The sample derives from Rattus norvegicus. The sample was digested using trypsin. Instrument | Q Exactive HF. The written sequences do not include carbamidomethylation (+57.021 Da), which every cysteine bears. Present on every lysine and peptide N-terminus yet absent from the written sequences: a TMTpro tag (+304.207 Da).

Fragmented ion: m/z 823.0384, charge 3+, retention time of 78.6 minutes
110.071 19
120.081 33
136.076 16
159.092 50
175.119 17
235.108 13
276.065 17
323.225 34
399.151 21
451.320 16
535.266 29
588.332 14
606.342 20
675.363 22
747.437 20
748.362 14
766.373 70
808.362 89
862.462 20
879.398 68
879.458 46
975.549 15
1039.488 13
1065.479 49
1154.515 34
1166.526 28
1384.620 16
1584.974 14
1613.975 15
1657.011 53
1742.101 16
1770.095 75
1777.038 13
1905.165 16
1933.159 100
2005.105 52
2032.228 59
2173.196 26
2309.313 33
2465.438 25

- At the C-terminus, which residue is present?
  R, that is, arginine.

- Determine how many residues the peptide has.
  18 residues long.

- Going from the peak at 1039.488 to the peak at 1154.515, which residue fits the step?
  Peak-to-peak difference 115.027; matches aspartate (D), residue mass 115.027.

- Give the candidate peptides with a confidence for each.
  EATCICDFTWAGTDCSIR
Match probability: 99%

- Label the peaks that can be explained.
  175.119 [y1] | 535.266 [y4] | 808.362 [y7] | 879.398 [y8] | 1065.479 [y9] | 1166.526 [y10] | 606.342 [b3] | 766.373 [b4] | 879.458 [b5] | 1039.488 [b6] | 1154.515 [b7] | 588.332 [b3-H2O] | 748.362 [b4-H2O] | 1384.620 [b9-H2O] | 276.065 [internal CD] | 120.081 [F immonium] | 159.092 [W immonium]

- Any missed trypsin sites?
  None present.

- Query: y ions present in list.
  y1, y4, y7, y8, y9 and y10.

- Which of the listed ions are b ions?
  b3, b4, b5, b6 and b7.

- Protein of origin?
  ADAM metallopeptidase domain 23 (Adam23, A0A8I6AMQ9), residues 750 to 767; it is shared, with other genes numbering 1.